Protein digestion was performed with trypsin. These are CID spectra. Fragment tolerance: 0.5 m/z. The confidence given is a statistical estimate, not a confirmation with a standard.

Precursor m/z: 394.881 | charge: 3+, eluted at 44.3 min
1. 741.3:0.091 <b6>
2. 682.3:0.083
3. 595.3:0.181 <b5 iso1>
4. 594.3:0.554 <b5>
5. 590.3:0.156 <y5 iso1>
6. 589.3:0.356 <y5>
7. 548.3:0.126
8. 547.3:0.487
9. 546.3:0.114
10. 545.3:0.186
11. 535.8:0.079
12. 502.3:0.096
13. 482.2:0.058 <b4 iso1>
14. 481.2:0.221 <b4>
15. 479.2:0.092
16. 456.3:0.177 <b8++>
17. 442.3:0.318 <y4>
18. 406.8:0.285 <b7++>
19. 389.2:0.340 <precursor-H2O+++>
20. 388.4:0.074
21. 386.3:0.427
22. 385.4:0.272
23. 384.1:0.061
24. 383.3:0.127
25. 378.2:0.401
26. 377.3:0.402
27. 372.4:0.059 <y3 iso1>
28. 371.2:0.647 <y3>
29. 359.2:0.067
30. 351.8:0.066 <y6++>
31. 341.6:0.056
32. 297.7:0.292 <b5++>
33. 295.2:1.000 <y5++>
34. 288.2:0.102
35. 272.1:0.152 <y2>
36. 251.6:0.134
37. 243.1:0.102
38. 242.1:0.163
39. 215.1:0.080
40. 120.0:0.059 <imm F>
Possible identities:
1. HDEVIFAVPR | 0.99
Theoretical neutral mass: 1181.6193 Da
Share of listed intensity explained: 57%
Cleavages seen: 5 of 9
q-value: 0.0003
Neutral mass: 1181.621 Da
Order taken from the database: H1-V4, P9-R10